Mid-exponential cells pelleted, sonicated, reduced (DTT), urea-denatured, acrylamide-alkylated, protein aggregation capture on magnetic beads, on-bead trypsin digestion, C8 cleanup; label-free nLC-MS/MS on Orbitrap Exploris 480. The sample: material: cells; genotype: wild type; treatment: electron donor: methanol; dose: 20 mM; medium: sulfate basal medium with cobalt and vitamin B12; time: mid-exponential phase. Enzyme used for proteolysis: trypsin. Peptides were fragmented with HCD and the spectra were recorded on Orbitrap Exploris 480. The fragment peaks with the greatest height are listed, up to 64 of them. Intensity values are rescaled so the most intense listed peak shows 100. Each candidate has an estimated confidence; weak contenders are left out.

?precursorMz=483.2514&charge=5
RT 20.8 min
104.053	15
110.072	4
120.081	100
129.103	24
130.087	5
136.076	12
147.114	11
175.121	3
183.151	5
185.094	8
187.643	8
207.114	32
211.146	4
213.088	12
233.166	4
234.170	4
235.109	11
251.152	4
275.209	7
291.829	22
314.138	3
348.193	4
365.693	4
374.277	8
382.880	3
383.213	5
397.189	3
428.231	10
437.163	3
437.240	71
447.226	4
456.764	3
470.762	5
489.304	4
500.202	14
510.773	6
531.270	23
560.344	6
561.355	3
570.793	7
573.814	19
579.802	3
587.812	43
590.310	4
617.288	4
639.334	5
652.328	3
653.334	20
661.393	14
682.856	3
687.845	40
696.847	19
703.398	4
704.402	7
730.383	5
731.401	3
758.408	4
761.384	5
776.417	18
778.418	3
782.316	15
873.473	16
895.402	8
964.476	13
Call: AYIAHRHDPLMSFPDTADVKK, probability 99%
Chemical formula: C108H166N30O31S; Mass error: +6.2 ppm; Matched intensity: 81%; Backbone bonds with an ion: 15 of 20; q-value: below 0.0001; Precursor neutral mass: 2411.221 Da; Residues whose order the peaks leave open: A1-Y2, A4-D8
Peak annotations:
ion	m/z
M immonium	104.053
H immonium	110.072
F immonium	120.081
y1-H2O	129.103
y1-NH3	130.087
Y immonium	136.076
y1	147.114
internal PL-CO	183.151
internal DP-CO	185.094
y3^2+	187.643
a2	207.114
internal PL	211.146
internal DP	213.088
b2	235.109
y2	275.209
y8^3+	291.829
internal PDT	314.138
b3	348.193
y3	374.277
y8-H2O^2+	428.231
y8^2+	437.240
y4	489.304
internal PDTAD	500.202
y9^2+	510.773
b9^2+	531.270
y5	560.344
b10^2+	587.812
b11^2+	653.334
y6	661.393
b12-H2O^2+	687.845
b12^2+	696.847
y7-H2O	758.408
b13-H2O^2+	761.384
y7	776.417
y8	873.473
b8	964.476